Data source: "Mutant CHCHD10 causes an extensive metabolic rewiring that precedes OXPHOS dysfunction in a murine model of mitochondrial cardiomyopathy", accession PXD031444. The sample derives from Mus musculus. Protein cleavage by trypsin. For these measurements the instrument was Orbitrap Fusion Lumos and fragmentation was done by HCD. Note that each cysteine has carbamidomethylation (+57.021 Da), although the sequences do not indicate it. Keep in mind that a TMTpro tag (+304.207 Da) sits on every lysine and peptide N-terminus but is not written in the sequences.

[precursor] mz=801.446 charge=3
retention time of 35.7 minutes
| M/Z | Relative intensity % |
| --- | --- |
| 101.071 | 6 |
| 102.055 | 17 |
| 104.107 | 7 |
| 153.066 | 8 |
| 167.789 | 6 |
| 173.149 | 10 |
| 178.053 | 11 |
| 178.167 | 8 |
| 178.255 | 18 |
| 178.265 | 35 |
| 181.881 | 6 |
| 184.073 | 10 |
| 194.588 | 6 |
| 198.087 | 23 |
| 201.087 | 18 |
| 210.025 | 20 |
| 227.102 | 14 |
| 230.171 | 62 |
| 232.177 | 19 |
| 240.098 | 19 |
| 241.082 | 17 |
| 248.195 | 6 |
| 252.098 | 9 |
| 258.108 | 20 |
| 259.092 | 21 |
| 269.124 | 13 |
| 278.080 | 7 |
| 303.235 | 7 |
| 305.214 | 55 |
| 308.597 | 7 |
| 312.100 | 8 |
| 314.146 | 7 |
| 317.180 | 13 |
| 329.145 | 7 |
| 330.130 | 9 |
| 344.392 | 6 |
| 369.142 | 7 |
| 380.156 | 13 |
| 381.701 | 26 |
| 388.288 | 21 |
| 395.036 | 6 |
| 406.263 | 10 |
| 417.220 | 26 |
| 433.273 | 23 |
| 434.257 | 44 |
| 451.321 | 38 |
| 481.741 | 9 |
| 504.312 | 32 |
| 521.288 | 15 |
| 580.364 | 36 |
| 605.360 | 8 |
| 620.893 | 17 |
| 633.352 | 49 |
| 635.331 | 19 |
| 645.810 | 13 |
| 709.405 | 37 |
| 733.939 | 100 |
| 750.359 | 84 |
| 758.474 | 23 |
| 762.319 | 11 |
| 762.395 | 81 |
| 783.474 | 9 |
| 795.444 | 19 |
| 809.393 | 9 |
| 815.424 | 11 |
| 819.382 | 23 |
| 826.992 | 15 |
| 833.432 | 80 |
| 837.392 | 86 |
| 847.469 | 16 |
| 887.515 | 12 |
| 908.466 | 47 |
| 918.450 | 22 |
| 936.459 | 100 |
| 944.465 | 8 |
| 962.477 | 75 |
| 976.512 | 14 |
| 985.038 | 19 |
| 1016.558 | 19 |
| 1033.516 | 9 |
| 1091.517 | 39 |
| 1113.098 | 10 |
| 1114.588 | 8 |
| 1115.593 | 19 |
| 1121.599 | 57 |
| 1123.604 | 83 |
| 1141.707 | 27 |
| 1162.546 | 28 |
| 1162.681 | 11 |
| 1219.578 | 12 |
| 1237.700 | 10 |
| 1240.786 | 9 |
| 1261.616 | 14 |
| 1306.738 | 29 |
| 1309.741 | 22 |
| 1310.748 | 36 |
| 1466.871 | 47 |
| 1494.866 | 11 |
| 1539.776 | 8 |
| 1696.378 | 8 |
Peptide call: ESNDSVPEVKEEK [0.99]
Modifications: only the fixed ones
Chemical formula: C85[13C]21H175N19[15N]6O36
Theoretical neutral mass: 2401.3158 Da
Explained intensity: 44%
Bonds covered: 12 of 12
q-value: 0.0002
From protein: Hydroxysteroid dehydrogenase-like protein 2 (Hsdl2, Q2TPA8)
Protein positions: 286-298
Species: Mus musculus
Observed mass: 2401.316 Da
Fragment assignments: 102.055 immonium E, 305.214 intact tag, 406.263 a1+, 434.257 b1+, 451.321 y1+, 521.288 b2+, 580.364 y2+, 620.893 y5++, 635.331 b3+, 709.405 y3+, 733.939 y7++, 750.359 b4+, 758.474 internal PEVK, 783.474 y8++, 795.444 p-H2O+++, 809.393 a5+, 819.382 b5-H2O+, 826.992 y9++, 837.392 b5+, 847.469 b10++, 887.515 internal PEVKE, 908.466 a6+, 918.450 b6-H2O+, 936.459 b6+, 976.512 b12++, 985.038 y12++, 1016.558 internal PEVKEE, 1033.516 b7+, 1141.707 y4+, 1162.546 b8+, 1240.786 y5+, 1261.616 b9+, 1466.871 y7+